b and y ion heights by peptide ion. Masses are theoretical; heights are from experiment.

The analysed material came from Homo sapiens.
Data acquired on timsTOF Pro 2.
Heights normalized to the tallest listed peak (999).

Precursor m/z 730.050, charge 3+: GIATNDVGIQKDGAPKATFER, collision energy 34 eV
451.230 | 999 <y3>; 635.325 | 674 <b13²⁺>; 728.357 | 587 <b8>; 974.000 | 637 <y18²⁺>; 976.521 | 287 <y9>

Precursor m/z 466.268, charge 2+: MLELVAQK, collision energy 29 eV
275.171 | 92 <y2>; 346.208 | 537 <y3>; 374.174 | 218 <b3>; 445.277 | 185 <y4>; 558.361 | 101 <y5>;
687.404 | 999 <y6>; 800.488 | 395 <y7>

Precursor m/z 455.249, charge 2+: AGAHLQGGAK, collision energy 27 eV
275.171 | 74 <y3>; 332.193 | 259 <y4>; 337.162 | 416 <b4>; 450.246 | 669 <b5>; 460.251 | 457 <y5>;
573.336 | 999 <y6>; 578.305 | 190 <b6>; 635.326 | 30 <b7>; 692.347 | 341 <b8>; 710.394 | 30 <y7>;
763.385 | 261 <b9>; 781.432 | 74 <y8>; 838.453 | 102 <y9>

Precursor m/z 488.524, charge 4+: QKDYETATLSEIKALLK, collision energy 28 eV
407.773 | 999 <y7²⁺>; 444.318 | 611 <y4>; 558.355 | 111 <y10²⁺>; 572.413 | 455 <y5>; 685.497 | 266 <y6>;
814.540 | 588 <y7>; 901.572 | 155 <y8>; 1014.656 | 511 <y9>

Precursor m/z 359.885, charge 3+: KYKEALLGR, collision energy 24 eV
232.140 | 271 <y2>; 292.166 | 291 <b2>; 345.224 | 999 <y3>; 458.309 | 384 <y4>; 529.346 | 390 <y5>;
549.303 | 73 <b4>; 620.340 | 516 <b5>; 658.388 | 218 <y6>; 733.424 | 132 <b6>; 786.483 | 404 <y7>

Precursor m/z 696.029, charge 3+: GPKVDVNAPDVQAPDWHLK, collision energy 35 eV
292.171 | 413 <y4²⁺>; 349.685 | 217 <y5²⁺>; 382.245 | 297 <b4>; 391.214 | 333 <b8²⁺>; 397.256 | 253 <y3>;
398.211 | 840 <y6²⁺>; 497.254 | 188 <b10²⁺>; 497.759 | 384 <y8²⁺>; 546.788 | 261 <b11²⁺>; 547.293 | 72 <y9²⁺>;
583.335 | 695 <y4>; 596.340 | 340 <b6>; 653.333 | 355 <y11²⁺>; 688.852 | 514 <y12²⁺>; 698.362 | 702 <y5>;
710.383 | 760 <b7>; 781.420 | 174 <b8>; 795.407 | 622 <y14²⁺>; 795.415 | 239 <y6>; 852.921 | 94 <y15²⁺>;
866.452 | 999 <y7>; 966.502 | 290 <y17²⁺>; 993.500 | 348 <b10>; 994.510 | 427 <y8>; 1093.579 | 94 <y9>;
1220.627 | 224 <b12>; 1305.659 | 319 <y11>

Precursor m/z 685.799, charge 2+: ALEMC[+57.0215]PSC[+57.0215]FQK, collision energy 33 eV
275.171 | 370 <y2>; 314.171 | 342 <b3>; 422.240 | 110 <y3>; 445.212 | 188 <b4>; 582.270 | 155 <y4>;
605.242 | 55 <b5>; 669.302 | 298 <y5>; 766.355 | 999 <y6>; 789.327 | 55 <b7>; 926.386 | 513 <y7>;
1057.426 | 270 <y8>; 1186.469 | 182 <y9>; 1299.553 | 171 <y10>

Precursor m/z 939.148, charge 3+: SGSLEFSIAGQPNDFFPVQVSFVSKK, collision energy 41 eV
232.093 | 454 <b3>; 345.177 | 130 <b4>; 362.240 | 999 <y3>; 474.219 | 285 <b5>; 511.306 | 739 <y9²⁺>;
559.832 | 363 <y10²⁺>; 621.288 | 130 <b6>; 633.366 | 661 <y11²⁺>; 695.409 | 298 <y6>; 708.320 | 337 <b7>;
794.477 | 298 <y7>; 869.962 | 493 <y15²⁺>; 892.441 | 143 <b9>; 922.536 | 350 <y8>; 933.991 | 791 <y16²⁺>;
949.463 | 272 <b10>; 962.502 | 506 <y17²⁺>; 998.020 | 597 <y18²⁺>; 1054.562 | 636 <y19²⁺>; 1098.078 | 921 <y20²⁺>;
1118.657 | 649 <y10>; 1171.613 | 389 <y21²⁺>; 1236.134 | 143 <y22²⁺>; 1265.725 | 636 <y11>; 1412.794 | 324 <y12>